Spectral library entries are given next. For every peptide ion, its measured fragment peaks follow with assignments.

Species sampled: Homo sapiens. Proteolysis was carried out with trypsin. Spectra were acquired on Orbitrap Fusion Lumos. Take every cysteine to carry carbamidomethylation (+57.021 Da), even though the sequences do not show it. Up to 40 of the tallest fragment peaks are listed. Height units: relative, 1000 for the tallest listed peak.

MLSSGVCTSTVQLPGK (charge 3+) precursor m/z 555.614
147.11[95] [y1]
159.08[65]
159.09[69]
172.11[175]
173.13[65] [internal LS-CO]
175.12[64]
178.19[73]
201.12[95] [internal LS]
204.13[128] [y2]
214.08[97] [internal SSG-H2O]
217.14[738] [a2]
226.12[105]
228.13[73] [internal VQ]
232.09[83] [internal SSG]
245.13[209] [b2]
262.08[67] [internal CT]
301.19[1000] [y3]
303.17[95]
329.18[91] [internal TVQ]
331.16[109] [internal SSGV]
414.27[239] [y4]
476.22[92] [b5]
499.72[69]
525.30[97] [y5-NH3]
542.33[205] [y5]
547.29[80] [a6]
575.29[102] [b6]
641.40[265] [y6]
737.45[106]
742.45[247] [y7]
808.41[71]
810.36[78]
829.48[239] [y8]
923.42[65]
930.53[178] [y9]
931.52[76]
964.51[59]
965.51[60]
1054.54[66]
1090.56[97] [y10]
Confidence: near certain, 99%

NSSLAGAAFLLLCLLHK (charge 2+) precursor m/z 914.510
159.09[211]
178.22[355]
202.08[307] [b2]
253.09[140]
271.10[234] [b3-H2O]
284.17[139] [y2]
289.11[139] [b3]
357.15[193]
375.17[177]
384.19[215] [b4-H2O]
556.62[125]
639.71[115]
670.37[169] [y5]
783.45[190] [y6]
819.36[123]
1009.62[234] [y8]
1086.55[119]
1156.68[334] [y9]
1227.67[1000]
1299.77[131]
1355.77[655] [y12]
1426.83[337] [y13]
1427.81[230]
Confidence: near certain, 99%